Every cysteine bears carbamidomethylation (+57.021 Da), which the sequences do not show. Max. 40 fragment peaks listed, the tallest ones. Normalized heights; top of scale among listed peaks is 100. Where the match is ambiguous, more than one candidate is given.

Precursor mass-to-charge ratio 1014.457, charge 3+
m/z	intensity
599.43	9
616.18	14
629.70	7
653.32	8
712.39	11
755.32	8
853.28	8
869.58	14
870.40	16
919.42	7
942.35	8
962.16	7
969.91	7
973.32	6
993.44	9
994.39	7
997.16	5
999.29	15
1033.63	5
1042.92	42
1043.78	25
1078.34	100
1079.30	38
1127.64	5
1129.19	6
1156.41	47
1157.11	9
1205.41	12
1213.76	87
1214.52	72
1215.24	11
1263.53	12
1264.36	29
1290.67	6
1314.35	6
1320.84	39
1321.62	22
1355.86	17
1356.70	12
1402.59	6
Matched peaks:
y6: 755.32
y8 +TH: 993.44
y12²⁺: 712.39
y16²⁺: 869.58
y17²⁺ +V: 919.42
y18²⁺ +C: 999.29
y19²⁺ +S: 1042.92
y20²⁺ +A: 1078.34
y21²⁺ +V: 1127.64
y22²⁺ +G: 1156.41
y23²⁺ +D: 1213.76
y24²⁺ +V: 1263.53
b6: 616.18
b12: 1205.41
y19-H2O²⁺: 1033.63
b9-NH3: 870.40
y26²⁺ or b26²⁺: 1355.86
y8+i: 994.39
Candidate peptides: {"NGCANVDGVASCVGGVTTTVETHTCYVGR": 0.90}
Molecular formula: C122H197N39O46S3 | Bond coverage: 12 of 28 | Organism: Acanthamoeba castellanii | Order not shown by the fragments: N1-N5, G14-T17, T18-E21, T22-H23, T24-R29

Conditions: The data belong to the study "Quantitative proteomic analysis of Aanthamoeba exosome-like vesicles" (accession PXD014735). This one is from Acanthamoeba castellanii. Conditions of this sample: strain: ATCC 30010; material: extracellular vesicles from culture supernatant; medium: PYG medium (proteose peptone yeast extract glucose); extract: exosome-like vesicle protein, trypsin digest, desalted. Protease used: trypsin. Instrument: LTQ Orbitrap; fragmentation: CID. Expect fragment mass errors of up to 0.5 m/z.